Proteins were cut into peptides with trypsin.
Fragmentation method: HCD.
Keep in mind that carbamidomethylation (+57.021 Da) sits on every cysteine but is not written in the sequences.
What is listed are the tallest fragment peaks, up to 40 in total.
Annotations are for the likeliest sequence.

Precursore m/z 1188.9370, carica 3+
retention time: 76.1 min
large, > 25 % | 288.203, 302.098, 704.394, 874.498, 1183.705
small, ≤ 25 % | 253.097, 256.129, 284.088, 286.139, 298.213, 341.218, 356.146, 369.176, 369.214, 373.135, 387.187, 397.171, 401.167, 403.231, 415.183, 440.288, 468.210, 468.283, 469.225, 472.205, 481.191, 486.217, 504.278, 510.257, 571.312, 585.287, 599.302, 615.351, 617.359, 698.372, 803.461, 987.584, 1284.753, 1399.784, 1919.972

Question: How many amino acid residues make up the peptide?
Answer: 32 amino acid residues.

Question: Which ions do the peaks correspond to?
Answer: y2 288.203; y3 403.231; y4 504.278; y5 617.359; y6 704.394; y7 803.461; y8 874.498; y9 987.584; y11 1183.705; y12 1284.753; y13 1399.784; y17 1919.972; b3 302.098; b4 415.183; b6 599.302; b7 698.372; b3-H2O 284.088; b4-H2O 397.171; b5-H2O 510.257; a4 387.187; a6 571.312; int(PTG) 256.129; int(GDI) 286.139; int(IIA) 298.213; int(AVPT) 369.214; int(PTGIV) 468.283; int(FWM[+15.9949]) 481.191; int(PTGIVF) 615.351

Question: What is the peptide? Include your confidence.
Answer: EGDIIAVPTGIVFWM[+15.9949]YNDQDTPVIAVSLTDIR, fairly confident